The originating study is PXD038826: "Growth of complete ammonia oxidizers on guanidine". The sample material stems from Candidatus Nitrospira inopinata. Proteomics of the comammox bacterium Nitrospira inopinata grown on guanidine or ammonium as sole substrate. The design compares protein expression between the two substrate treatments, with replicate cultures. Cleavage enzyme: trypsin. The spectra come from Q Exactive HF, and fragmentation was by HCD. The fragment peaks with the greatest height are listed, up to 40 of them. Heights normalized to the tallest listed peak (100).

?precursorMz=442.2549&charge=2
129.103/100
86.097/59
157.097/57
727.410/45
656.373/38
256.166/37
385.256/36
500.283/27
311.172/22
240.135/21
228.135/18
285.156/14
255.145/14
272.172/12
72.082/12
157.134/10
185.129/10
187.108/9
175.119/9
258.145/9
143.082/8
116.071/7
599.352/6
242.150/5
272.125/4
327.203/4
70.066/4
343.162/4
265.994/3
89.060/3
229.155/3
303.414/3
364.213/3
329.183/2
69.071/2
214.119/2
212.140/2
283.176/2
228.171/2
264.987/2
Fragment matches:
m/z 70.07: P immonium
m/z 72.08: V immonium
m/z 86.10: L/I immonium
m/z 129.10: a1
m/z 157.10: b1
m/z 175.12: y1
m/z 228.14: b2
m/z 255.15: y2-NH3
m/z 272.13: int GVD
m/z 272.17: y2
m/z 285.16: b3
m/z 343.16: int AGVD
m/z 364.21: y7++
m/z 385.26: y3
m/z 500.28: y4
m/z 599.35: y5
m/z 656.37: y6
m/z 727.41: y7
Interpretation: [Carbamyl]-IAGVDLPR
P(correct): 0.90
Other candidates: none in contention
Modified residues: carbamylation on the N-terminus
Calculated monoisotopic mass: 882.4923 Da
Intensity explained: 73%
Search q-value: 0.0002
Species: Candidatus Nitrospira
Neutral mass: 882.495 Da